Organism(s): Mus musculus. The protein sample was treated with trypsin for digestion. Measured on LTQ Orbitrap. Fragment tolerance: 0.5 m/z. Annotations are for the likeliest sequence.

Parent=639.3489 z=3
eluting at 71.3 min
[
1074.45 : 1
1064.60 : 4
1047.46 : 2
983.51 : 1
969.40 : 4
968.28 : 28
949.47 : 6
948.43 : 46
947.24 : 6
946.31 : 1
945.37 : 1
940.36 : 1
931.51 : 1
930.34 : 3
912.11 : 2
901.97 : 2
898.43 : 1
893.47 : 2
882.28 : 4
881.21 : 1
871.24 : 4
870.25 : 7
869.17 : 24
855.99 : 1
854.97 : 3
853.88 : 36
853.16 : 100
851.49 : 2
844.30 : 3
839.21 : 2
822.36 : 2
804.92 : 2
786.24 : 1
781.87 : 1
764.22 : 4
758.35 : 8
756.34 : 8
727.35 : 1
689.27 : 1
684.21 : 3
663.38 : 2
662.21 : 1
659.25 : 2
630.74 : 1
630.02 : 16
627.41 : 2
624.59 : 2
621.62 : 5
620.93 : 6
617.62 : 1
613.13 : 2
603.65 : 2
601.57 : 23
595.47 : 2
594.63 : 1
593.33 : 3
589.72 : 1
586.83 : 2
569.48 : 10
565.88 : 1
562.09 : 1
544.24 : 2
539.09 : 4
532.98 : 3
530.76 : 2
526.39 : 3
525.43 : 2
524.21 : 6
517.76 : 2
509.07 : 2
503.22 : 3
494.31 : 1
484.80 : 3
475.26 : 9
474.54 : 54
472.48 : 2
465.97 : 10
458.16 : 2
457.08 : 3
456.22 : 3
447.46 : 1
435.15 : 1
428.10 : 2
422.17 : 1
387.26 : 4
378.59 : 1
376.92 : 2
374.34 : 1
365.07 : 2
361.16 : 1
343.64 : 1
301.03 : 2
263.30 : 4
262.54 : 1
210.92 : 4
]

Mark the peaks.
210.92 b2, 387.26 y3, 474.54 y8++, 484.80 b9++, 569.48 y15+++, 601.57 y16+++, 630.02 y11++, 764.22 y6, 853.16 y15++, 869.17 b8, 870.25 b8 isotope, 882.28 b16++, 948.43 y8, 949.47 y8 isotope, 968.28 b9, 969.40 b9 isotope

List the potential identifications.
LPPGEYVLVPSTFEPHK(+6.02)
Chance of being right: 0.99

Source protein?
Calpain-2 catalytic subunit (Capn2, O08529), residues 477 to 493; the same sequence is also encoded elsewhere (other genes: 1).